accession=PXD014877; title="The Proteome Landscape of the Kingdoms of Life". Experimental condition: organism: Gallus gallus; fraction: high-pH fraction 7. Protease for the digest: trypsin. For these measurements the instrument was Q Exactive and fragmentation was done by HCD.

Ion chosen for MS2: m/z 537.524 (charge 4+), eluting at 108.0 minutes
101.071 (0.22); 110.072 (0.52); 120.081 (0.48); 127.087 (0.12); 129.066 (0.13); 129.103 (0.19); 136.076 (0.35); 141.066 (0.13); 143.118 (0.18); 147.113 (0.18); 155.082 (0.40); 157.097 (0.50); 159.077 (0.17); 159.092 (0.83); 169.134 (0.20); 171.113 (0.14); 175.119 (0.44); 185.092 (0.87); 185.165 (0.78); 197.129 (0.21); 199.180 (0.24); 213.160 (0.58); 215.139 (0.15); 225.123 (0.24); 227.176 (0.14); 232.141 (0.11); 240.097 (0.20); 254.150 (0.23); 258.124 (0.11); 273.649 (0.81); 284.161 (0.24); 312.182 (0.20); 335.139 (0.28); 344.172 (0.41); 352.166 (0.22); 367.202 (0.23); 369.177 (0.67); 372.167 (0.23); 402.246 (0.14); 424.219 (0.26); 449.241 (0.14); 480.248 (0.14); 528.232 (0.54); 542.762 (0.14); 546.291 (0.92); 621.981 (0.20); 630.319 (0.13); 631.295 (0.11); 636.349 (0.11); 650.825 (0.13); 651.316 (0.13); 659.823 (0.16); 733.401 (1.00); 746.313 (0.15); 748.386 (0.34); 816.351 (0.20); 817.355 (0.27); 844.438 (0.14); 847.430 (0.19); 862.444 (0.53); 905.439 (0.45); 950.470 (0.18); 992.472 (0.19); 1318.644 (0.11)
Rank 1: SPVPGVDPVVAHSPFDPHHR [90%]
PTMs: none
Chemical formula: C97H143N29O27
Monoisotopic mass: 2146.0708 Da
Bonds covered: 9 of 19
Protein: Nuclear receptor corepressor 1 (NCOR1, A0A8V1AKD2)
Location: 1628-1647
Species: Gallus gallus
Peak annotations:
- 175.119: y1
- 312.182: y2
- 449.241: y3
- 225.123: y3(2+)
- 546.291: y4
- 273.649: y4(2+)
- 905.439: y7
- 992.472: y8
- 748.386: y13(2+)
- 621.981: y17(3+)
- 185.092: b2
- 284.161: b3
- 157.097: a2
- 254.150: internal VPG
- 369.177: internal PGVD
- 110.072: imm H
- 120.081: imm F